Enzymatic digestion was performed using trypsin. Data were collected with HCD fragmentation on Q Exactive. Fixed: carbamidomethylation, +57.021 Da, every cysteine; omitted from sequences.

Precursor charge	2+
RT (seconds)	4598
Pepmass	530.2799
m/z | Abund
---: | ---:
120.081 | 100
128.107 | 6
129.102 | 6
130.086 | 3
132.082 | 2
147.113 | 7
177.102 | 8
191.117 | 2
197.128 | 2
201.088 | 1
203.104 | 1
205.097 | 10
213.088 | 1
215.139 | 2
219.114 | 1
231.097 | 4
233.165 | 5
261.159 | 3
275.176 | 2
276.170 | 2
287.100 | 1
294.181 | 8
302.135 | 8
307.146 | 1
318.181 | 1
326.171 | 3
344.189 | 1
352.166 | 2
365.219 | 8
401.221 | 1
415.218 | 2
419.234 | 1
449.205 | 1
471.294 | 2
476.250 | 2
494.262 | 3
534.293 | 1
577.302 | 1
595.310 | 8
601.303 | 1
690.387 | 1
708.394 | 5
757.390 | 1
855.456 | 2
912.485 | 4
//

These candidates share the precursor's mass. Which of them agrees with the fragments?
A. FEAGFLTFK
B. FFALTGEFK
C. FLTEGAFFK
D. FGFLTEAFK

FGFLTEAFK, labeled D. Match counts for b and y ions: 3 for A, 3 for B, 4 for C and 10 for D.

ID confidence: near certain, 99%
Labelled peaks: y1 147.113; y2 294.181; y3 365.219; y4 494.262; y5 595.310; y6 708.394; y7 855.456; y8 912.485; b2 205.097; b3 352.166; y1-H2O 129.102; y1-NH3 130.086; y2-H2O 276.170; y4-H2O 476.250; y5-H2O 577.302; y6-H2O 690.387; y7-H2O 2+ 419.234; a2 177.102; AF-CO internal 191.117; LT-H2O internal 197.128; EA internal 201.088; TE-CO internal 203.104; TE-H2O internal 213.088; LT internal 215.139; AF internal 219.114; TE internal 231.097; FL-CO internal 233.165; FL internal 261.159; TEA internal 302.135; GFL internal 318.181; LTEA internal 415.218; TEAF internal 449.205; imm(F) 120.081